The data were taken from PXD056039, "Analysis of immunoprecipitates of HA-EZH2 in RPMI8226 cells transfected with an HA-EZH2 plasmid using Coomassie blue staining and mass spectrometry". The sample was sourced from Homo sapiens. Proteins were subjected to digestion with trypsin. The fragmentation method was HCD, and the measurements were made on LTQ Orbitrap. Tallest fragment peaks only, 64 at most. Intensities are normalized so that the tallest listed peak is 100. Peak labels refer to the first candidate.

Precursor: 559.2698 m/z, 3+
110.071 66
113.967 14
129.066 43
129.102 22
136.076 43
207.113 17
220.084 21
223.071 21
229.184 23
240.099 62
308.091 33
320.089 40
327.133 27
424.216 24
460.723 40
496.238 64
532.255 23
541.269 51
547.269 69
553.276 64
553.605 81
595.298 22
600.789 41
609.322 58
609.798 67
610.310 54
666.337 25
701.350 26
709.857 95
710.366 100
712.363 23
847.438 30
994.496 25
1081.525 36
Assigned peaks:
| m/z | ion |
|---|---|
| 496.238 | y3 +FC[Carbamidomethyl]R[Methyl] |
| 609.322 | y4 +L |
| 710.366 | y5 +T |
| 847.438 | y6 +H |
| 424.216 | y6(2+) |
| 994.496 | y7 +F |
| 1081.525 | y8 +S |
| 541.269 | y8(2+) |
| 609.798 | y9(2+) +H |
| 666.337 | y10(2+) +L |
| 709.857 | y11(2+) +S |
| 532.255 | y8-H2O(2+) |
| 600.789 | y9-H2O(2+) |
| 701.350 | y11-NH3(2+) |
| 240.099 | b2-H2O |
| 327.133 | b3-H2O |
| 553.276 | precursor-H2O(3+) |
| 553.605 | precursor-NH3(3+) |
| 110.071 | immonium H |
Best match: EQSLHSFHTLFC[Carbamidomethyl]R[Methyl]
Posterior probability: 85%
Formula: C74H110N22O21S; Matched intensity: 67%; Backbone bonds with an ion: 9 of 12; Neutral mass: 1674.788 Da